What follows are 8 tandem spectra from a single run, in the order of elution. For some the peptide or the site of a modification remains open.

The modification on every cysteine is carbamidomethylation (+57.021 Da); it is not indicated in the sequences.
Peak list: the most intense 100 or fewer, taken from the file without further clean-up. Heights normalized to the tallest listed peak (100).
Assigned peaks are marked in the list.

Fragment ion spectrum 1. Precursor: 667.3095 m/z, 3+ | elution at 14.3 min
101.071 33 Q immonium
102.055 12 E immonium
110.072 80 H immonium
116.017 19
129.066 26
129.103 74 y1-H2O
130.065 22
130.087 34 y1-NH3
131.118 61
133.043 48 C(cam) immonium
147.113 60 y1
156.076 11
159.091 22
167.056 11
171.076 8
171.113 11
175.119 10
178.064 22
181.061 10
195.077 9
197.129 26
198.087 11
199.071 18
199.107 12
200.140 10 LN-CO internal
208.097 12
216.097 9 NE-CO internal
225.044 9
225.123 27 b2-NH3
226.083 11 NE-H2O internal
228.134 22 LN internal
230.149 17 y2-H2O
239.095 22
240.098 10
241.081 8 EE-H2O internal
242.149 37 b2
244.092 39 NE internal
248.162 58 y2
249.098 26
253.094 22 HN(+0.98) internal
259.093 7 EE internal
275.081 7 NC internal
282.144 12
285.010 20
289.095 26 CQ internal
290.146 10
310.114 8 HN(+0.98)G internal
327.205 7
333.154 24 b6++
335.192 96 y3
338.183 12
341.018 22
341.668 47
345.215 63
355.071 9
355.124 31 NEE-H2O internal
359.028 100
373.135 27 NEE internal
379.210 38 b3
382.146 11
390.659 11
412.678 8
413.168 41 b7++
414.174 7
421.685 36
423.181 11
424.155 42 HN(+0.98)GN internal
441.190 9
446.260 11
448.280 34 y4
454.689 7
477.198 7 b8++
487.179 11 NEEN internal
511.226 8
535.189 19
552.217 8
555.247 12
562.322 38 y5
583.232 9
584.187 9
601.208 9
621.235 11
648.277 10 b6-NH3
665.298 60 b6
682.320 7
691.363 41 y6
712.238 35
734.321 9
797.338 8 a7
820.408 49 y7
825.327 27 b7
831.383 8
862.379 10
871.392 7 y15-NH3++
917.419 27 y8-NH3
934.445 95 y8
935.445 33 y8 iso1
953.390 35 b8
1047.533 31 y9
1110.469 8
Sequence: IQHN(+0.98)GNCQLNEENLSTK (75%); else IQHNGN(+0.98)CQLNEENLSTK (25%)
The fragments leave the site open.

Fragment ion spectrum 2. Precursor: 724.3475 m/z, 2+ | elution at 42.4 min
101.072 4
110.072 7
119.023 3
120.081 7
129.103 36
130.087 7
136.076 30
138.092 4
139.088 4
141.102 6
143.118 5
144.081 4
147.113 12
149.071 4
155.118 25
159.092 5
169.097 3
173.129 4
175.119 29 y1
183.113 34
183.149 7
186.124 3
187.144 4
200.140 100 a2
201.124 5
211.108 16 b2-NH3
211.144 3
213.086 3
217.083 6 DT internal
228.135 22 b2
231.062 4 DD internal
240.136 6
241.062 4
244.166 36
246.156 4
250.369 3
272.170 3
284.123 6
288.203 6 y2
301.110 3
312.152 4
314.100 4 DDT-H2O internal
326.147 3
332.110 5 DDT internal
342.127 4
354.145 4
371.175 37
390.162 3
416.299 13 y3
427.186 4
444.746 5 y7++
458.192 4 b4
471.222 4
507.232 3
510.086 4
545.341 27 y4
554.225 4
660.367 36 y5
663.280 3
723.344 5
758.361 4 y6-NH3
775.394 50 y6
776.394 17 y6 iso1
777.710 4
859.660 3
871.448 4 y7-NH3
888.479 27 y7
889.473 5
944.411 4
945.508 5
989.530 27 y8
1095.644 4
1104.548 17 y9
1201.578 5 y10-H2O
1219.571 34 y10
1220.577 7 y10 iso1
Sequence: NLDDTIDDEKLR selected as M+1 (85%); else another sequence or form (15%)

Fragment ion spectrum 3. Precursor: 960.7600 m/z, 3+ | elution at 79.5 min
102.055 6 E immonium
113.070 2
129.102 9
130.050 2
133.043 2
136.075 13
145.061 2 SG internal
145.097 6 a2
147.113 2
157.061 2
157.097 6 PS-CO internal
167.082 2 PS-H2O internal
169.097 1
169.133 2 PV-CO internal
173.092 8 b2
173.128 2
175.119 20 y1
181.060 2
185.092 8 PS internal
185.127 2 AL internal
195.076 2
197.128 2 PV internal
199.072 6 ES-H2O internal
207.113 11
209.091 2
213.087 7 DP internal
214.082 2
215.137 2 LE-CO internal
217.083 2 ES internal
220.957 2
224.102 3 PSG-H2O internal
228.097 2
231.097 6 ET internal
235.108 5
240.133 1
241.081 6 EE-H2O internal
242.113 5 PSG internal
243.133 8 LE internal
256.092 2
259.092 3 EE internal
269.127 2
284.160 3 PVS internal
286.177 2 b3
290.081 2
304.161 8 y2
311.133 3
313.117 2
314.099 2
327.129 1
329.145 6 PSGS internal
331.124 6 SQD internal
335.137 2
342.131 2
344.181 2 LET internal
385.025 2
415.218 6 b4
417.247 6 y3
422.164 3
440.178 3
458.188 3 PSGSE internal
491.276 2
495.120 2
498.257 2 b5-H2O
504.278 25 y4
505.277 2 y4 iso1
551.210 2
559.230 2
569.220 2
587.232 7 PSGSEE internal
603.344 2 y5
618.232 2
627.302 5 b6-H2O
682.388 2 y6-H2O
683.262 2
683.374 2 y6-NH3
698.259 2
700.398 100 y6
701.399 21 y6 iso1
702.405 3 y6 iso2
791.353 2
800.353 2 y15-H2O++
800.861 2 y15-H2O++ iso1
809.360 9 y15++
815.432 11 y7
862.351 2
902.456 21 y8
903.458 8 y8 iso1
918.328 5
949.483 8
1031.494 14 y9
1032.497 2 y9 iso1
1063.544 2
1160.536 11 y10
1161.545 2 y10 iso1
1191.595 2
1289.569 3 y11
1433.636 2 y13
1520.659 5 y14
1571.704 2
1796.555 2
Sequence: TALETESQDSAEPSGSEEESDPVSLER selected as M+1 (90%)

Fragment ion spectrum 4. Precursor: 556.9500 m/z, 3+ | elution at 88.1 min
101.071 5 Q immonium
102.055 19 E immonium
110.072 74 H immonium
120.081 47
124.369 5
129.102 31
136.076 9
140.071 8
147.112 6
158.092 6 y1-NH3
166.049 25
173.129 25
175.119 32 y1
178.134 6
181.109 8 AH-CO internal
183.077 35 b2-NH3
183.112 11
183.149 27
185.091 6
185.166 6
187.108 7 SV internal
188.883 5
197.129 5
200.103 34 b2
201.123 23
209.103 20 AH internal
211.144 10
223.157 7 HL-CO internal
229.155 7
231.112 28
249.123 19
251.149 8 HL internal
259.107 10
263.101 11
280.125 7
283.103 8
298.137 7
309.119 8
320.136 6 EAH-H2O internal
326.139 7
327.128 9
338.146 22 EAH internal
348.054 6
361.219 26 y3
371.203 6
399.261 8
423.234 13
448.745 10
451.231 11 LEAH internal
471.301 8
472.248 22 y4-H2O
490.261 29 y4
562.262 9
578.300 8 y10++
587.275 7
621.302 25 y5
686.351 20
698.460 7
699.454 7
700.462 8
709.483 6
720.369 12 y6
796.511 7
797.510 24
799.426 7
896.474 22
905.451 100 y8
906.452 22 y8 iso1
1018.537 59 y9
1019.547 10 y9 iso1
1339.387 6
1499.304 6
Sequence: AQLEAHLGQVMESVR selected as M+1 (80%); else AQ(+0.98)LEAHLGQVMESVR (10%)
A deamidated peptide is hard to tell from a heavier isotope of the unmodified one.

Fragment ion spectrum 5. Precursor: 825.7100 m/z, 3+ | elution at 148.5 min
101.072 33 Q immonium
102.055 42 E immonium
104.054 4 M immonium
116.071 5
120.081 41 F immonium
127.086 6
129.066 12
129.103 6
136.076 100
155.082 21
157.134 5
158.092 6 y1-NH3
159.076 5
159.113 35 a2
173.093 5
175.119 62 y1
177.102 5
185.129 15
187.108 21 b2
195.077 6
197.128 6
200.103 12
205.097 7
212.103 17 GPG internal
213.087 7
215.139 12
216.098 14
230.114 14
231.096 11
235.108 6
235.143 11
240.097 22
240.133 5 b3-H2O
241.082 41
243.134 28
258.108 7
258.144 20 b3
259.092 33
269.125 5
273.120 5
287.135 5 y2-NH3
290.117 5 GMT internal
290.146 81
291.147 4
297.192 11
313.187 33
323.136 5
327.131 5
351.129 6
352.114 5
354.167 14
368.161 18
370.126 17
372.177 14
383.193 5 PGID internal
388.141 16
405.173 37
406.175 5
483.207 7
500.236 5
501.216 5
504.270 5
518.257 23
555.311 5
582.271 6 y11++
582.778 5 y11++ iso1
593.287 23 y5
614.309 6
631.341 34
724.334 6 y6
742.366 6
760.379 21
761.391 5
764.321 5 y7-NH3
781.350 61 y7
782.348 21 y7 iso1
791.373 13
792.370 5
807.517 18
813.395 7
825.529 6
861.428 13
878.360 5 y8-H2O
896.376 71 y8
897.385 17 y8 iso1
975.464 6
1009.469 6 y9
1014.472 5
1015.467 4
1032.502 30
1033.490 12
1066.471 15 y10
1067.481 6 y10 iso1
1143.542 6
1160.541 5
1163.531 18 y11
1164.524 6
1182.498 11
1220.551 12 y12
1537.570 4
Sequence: SVASQFFTQEEGPGIDGMTTSER selected as M+1 (90%)

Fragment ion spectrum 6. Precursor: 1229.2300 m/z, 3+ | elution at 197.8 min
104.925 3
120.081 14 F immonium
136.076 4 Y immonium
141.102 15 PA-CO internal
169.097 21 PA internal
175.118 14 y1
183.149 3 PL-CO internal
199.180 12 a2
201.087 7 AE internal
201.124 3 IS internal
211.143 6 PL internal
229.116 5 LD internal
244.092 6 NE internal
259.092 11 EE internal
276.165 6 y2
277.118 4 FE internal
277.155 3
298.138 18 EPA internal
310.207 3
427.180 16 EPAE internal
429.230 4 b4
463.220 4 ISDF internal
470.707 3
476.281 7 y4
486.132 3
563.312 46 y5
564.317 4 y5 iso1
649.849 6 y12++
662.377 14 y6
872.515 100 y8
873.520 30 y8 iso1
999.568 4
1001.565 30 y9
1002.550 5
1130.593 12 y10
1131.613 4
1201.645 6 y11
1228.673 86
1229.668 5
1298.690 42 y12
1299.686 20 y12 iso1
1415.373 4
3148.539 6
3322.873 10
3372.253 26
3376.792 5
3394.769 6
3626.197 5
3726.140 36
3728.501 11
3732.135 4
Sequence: LISDFEDTDGEGGAYTDNELDEPAEEPLVSSITR selected as M+1 (85%); else another sequence or form (15%)

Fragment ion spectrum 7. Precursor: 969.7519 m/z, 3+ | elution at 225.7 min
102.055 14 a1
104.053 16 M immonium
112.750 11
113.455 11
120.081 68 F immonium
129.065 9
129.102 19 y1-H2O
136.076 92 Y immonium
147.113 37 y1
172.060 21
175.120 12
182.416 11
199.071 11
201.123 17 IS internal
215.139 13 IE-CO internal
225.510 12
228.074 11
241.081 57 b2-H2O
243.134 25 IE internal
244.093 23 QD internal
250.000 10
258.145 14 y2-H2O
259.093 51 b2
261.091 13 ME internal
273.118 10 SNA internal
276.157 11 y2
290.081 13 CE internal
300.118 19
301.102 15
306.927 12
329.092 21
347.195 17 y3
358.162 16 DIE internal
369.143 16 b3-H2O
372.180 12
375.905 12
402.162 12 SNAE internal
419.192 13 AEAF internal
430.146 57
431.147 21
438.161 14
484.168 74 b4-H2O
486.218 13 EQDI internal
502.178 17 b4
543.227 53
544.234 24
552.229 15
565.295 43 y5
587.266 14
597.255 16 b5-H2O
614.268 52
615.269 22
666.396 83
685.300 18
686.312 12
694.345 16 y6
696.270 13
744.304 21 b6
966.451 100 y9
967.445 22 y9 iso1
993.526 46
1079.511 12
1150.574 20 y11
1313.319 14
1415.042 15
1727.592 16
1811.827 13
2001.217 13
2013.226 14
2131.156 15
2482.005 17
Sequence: EEQDIEIMMEGCEYAISNAEAFAEK (90%)

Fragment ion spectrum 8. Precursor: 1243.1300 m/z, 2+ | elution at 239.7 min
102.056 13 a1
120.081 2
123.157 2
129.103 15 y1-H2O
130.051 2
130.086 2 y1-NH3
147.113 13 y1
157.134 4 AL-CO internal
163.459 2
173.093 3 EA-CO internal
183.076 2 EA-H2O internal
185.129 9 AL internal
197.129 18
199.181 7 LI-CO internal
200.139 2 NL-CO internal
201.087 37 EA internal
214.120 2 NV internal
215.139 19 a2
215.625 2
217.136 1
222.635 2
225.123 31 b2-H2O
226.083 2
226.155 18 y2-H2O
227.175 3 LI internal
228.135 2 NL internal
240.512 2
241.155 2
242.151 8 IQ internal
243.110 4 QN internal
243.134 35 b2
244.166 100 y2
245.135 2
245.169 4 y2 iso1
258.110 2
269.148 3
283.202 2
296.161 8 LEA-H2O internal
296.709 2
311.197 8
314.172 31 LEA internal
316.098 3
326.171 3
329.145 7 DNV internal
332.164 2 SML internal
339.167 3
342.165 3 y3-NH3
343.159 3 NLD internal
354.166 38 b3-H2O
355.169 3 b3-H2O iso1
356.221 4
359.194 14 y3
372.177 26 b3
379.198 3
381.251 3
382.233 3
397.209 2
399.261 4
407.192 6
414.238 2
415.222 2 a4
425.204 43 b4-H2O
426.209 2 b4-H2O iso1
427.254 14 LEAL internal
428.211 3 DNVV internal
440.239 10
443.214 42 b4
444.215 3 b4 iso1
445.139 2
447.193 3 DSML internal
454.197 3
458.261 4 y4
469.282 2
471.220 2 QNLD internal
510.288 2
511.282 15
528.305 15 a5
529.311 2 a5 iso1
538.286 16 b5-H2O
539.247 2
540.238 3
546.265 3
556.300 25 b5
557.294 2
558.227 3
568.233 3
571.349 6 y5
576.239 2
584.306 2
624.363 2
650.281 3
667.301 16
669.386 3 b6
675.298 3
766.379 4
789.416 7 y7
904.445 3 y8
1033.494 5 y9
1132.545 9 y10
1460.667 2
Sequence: ELEALIQNLDNVVEDSMLVDPK selected as M+1 (70%); else ELEALIQNLDN(+0.98)VVEDSMLVDPK (5%); else ELEALIQN(+0.98)LDNVVEDSMLVDPK (5%); else another sequence or form (20%)

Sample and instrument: Sample species: Homo sapiens. Sample conditions: strain: primary human umbilical vein endothelial cells (HUVEC); material: cells; extract: nuclear protein fraction; treatment: untreated control; method: Q Exactive, data-dependent label-free. Peptides were generated by digestion with trypsin. Fragmentation used: HCD.